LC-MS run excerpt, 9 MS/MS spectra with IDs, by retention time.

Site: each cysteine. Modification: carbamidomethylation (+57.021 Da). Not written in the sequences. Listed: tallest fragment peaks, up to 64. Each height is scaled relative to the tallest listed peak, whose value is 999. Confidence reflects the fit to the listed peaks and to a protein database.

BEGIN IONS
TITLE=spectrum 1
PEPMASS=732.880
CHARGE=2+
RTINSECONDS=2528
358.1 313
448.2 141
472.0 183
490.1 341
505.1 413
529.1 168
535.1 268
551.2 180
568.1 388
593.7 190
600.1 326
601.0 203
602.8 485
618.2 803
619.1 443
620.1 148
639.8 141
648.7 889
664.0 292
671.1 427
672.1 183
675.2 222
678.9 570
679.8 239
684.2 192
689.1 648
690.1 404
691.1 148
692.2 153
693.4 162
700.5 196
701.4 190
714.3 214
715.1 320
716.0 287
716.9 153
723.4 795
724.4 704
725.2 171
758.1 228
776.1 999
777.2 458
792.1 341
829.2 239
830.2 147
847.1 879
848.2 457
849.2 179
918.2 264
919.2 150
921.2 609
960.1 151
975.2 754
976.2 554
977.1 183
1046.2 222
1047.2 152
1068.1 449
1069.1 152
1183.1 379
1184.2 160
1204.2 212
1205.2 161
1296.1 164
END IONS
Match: FIGTAGAASALM[Oxidation]NPK (near certain, 99%)
PTMs: oxidation on M12; Cleavages seen: 8 of 14; Stretches of unproven order: F1-I2, G3-T4, S9-L11, N13-K15
Annotation: y(3) = 358.1; b(5)-H2O = 472.0; b(5) = 490.1; y(4) = 505.1; b(6)-H2O = 529.1; y(5)-H2O or b(7)-H2O = 600.1; y(13)(2+) = 602.8; y(5) or b(7) = 618.2; y(6)-H2O or b(8)-H2O = 671.1; y(6) or b(8) = 689.1; prec-H2O(2+) = 723.4; b(9)-H2O or y(7)-H2O = 758.1; y(7) = 776.1; y(7) 13C = 777.2; b(10)-H2O or y(8)-H2O = 829.2; y(8) = 847.1; y(8) 13C = 848.2; y(9) = 918.2; y(9) 13C = 919.2; y(10) = 975.2; y(10) 13C = 976.2; y(11) = 1046.2; y(11) 13C = 1047.2

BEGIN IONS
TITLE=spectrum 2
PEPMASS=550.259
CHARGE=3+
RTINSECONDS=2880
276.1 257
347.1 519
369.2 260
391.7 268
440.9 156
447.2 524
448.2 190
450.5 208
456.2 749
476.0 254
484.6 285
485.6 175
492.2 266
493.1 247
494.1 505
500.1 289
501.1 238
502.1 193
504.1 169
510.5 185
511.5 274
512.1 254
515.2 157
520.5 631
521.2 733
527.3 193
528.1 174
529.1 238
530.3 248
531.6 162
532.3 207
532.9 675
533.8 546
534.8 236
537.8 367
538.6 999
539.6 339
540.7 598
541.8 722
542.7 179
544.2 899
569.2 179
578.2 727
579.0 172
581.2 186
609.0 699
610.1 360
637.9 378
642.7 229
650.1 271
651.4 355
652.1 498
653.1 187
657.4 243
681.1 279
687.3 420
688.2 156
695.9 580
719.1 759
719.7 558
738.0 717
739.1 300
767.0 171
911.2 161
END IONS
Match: FHLPGETEEDFATR (near certain, 99%)
PTMs: none; Cleavages seen: 7 of 13; Stretches of unproven order: F1-E6, T13-R14
Annotation: y(2) = 276.1; y(3) = 347.1; b(7)(2+) = 391.7; b(8)(2+) = 456.2; y(8)(2+) = 484.6; y(4) = 494.1; b(9)(2+) = 521.2; prec-H2O(3+) = 544.2; b(10)(2+) or y(10)(2+) = 578.2; y(5) = 609.0; y(5) 13C = 610.1; b(11)(2+) = 652.1; b(6) = 681.1; b(12)(2+) = 687.3; y(6) or b(13)(2+) = 738.0; b(8) = 911.2

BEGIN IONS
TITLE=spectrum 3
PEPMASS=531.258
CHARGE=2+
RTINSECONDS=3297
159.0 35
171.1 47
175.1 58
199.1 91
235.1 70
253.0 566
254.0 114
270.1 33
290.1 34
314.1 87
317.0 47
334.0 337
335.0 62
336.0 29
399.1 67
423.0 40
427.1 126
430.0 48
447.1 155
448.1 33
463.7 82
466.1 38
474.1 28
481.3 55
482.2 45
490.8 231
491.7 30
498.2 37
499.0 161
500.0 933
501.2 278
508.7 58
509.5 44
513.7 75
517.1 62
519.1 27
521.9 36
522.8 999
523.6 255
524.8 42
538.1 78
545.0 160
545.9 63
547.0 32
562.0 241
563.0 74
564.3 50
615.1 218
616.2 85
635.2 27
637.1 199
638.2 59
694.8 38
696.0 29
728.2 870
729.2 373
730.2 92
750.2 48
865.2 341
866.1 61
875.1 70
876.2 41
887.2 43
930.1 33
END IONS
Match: WM[Oxidation]LDPLDR (near certain, 99%)
PTMs: oxidation on M2; Cleavages seen: 6 of 7; Stretches of unproven order: P5-L6
Annotation: y(1) = 175.1; y(2) = 290.1; b(2) = 334.0; b(3) = 447.1; b(3) 13C = 448.1; y(4) = 500.0; y(4) 13C = 501.2; b(4) = 562.0; b(4) 13C = 563.0; y(5) = 615.1; y(5) 13C = 616.2; y(6) = 728.2; y(6) 13C = 729.2; y(7) = 875.1; y(7) 13C = 876.2; b(7) = 887.2

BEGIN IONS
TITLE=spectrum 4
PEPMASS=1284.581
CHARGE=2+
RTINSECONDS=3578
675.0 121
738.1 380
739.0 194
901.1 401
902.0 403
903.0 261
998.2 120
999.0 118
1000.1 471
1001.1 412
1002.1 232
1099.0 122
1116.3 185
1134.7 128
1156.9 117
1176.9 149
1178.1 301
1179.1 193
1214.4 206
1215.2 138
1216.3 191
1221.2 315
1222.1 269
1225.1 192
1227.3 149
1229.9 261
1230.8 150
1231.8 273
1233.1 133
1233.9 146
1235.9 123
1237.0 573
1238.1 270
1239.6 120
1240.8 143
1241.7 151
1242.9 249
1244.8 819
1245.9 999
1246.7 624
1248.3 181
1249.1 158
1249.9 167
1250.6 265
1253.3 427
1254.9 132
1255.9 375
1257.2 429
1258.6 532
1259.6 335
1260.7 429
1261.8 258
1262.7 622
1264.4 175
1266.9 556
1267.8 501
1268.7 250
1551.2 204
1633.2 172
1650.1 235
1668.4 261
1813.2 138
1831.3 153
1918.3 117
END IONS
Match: FATFIASSNGNDETIVYGM[Oxidation]AQCR (very likely, 90%)
PTMs: oxidation on M19; Cleavages seen: 3 of 22; Stretches of unproven order: F1-E13, T14-I15, Y17-R23
Annotation: y(6) or b(7) = 738.1; y(7) = 901.1; y(8) = 1000.1; y(10) = 1214.4

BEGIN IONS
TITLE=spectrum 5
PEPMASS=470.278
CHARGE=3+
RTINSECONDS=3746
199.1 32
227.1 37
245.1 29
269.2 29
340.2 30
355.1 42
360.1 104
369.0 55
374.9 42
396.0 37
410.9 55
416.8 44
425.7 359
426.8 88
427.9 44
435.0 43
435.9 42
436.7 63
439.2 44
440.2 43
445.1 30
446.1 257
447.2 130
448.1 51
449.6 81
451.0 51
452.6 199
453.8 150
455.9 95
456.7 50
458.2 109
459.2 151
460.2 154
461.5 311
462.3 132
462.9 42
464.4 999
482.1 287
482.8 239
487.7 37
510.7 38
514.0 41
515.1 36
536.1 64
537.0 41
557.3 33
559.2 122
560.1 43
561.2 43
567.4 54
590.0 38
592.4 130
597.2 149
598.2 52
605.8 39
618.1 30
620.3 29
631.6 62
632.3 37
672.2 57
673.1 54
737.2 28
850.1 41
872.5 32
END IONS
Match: HTNIATVLLGEIK (very likely, 90%)
PTMs: none; Cleavages seen: 5 of 12; Stretches of unproven order: H1-A5, T6-V7, E11-K13
Annotation: b(7)-H2O(2+) = 360.1; b(8)(2+) = 425.7; y(8)(2+) = 436.7; y(4) = 446.1; prec-H2O(3+) = 464.4; b(9)(2+) = 482.1; b(10)(2+) = 510.7; y(5) = 559.2; y(5) 13C = 560.1; y(6) = 672.2; b(7) = 737.2; y(8) = 872.5

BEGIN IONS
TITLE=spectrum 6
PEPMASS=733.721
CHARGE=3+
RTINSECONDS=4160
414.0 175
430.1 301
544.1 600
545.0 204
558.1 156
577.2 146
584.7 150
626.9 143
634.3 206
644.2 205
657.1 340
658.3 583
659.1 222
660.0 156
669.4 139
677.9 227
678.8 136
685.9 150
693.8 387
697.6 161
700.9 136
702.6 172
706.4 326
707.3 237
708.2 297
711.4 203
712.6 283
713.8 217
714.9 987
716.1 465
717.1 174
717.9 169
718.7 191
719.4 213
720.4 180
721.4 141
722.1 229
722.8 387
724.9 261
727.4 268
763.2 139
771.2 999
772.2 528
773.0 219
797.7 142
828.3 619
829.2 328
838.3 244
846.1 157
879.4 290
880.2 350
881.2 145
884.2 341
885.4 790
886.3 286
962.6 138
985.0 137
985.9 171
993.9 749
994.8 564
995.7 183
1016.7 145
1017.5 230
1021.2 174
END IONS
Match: LVDLSNKPDWFININPEGK (very likely, 90%)
PTMs: none; Cleavages seen: 8 of 18; Stretches of unproven order: L1-V2, D3-L4, S5-W10, P16-K19
Annotation: y(4) = 430.1; y(5) = 544.1; y(5) 13C = 545.0; b(10)(2+) = 584.7; y(6) = 657.1; b(11)(2+) = 658.3; b(12)(2+) = 714.9; y(7) = 771.2; y(7) 13C = 772.2; b(14)(2+) = 828.3; y(15)(2+) = 880.2; b(15)(2+) = 885.4; y(17)(2+) = 993.9

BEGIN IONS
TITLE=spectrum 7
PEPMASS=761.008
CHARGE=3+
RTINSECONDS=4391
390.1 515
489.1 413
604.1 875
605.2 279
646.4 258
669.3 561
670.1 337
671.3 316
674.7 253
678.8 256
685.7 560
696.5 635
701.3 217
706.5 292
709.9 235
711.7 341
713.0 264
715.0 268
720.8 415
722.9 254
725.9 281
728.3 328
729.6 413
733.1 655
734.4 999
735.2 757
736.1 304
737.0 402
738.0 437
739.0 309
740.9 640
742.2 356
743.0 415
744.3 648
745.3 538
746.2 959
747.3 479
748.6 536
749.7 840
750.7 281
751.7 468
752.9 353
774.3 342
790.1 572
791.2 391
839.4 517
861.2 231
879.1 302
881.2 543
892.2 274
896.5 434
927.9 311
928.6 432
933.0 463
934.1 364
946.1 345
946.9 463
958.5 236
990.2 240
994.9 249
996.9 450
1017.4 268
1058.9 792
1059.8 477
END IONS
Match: LLM[Oxidation]DDESLGWDEAWDVTNR (very likely, 90%)
PTMs: oxidation on M3; Cleavages seen: 6 of 18; Stretches of unproven order: L1-E6, S7-L8, G9-E12, W14-V16, N18-R19
Annotation: y(3) = 390.1; y(4) or b(4) = 489.1; y(5) or b(5) = 604.1; y(10)(2+) or b(11)(2+) = 646.4; y(11)(2+) = 674.7; b(6)-H2O = 715.0; b(6) = 733.1; b(13)(2+) = 746.2; y(6) = 790.1; y(14)(2+) or b(14)(2+) = 839.4; y(7) = 861.2; y(8) or b(9) = 990.2; b(17)(2+) = 996.9

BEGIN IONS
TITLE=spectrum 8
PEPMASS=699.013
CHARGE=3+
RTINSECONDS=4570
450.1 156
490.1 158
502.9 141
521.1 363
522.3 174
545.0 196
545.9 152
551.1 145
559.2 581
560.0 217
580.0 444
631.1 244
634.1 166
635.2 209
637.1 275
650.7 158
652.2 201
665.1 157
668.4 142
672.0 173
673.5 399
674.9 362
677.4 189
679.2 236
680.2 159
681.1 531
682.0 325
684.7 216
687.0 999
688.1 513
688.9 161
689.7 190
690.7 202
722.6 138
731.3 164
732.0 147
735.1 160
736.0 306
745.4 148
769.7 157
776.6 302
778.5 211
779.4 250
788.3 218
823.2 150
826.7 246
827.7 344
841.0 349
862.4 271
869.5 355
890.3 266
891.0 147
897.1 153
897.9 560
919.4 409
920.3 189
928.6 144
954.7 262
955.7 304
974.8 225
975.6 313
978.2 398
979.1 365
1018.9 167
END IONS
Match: DAANAFQHYVNETLAFGVK (near certain, 99%)
PTMs: none; Cleavages seen: 9 of 18; Stretches of unproven order: D1-A3, A5-Q7, H8-V10, N11-E12, G17-K19
Annotation: y(4) = 450.1; y(9)(2+) = 490.1; y(5) = 521.1; b(10)(2+) = 559.2; b(12)(2+) = 681.1; y(12)(2+) = 689.7; b(13)(2+) = 731.3; y(15)(2+) = 862.4; b(16)(2+) = 897.1; y(16)(2+) = 919.4

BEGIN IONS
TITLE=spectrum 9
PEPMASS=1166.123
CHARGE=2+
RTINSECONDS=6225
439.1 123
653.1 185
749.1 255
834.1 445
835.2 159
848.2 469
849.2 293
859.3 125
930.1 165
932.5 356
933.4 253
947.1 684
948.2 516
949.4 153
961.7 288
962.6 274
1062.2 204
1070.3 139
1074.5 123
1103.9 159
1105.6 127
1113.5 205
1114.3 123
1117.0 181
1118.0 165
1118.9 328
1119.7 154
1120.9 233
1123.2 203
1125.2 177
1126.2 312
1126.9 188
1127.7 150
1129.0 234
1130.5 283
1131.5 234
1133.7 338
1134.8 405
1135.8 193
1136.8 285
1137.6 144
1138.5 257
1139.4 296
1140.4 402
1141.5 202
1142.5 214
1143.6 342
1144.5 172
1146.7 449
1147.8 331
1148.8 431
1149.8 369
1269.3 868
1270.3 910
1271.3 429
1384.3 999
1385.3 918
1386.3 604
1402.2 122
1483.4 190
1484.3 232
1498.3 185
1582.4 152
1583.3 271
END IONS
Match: [Gln->pyro-Glu]-QLNAPLEVVDPEIADIIELEK (very likely, 90%)
PTMs: cyclisation to pyroglutamate on the N-terminus; Cleavages seen: 5 of 20; Stretches of unproven order: Q1-E7, P11-A14, D15-K21
Annotation: b(7) = 749.1; b(8) = 848.2; b(8) 13C = 849.2; y(7) = 859.3; y(8) or b(9)-NH3 = 930.1; b(9) = 947.1; b(9) 13C = 948.2; b(10) = 1062.2; y(11) = 1269.3; b(12)-H2O = 1270.3; b(12)-H2O 13C = 1271.3; y(12) = 1384.3; y(12) 13C = 1385.3; y(13) = 1483.4

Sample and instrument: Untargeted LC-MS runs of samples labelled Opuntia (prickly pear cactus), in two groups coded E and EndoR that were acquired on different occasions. Digestion: trypsin. How were the ions fragmented? By CID. The fragment scans are low resolution (about ±0.5 m/z).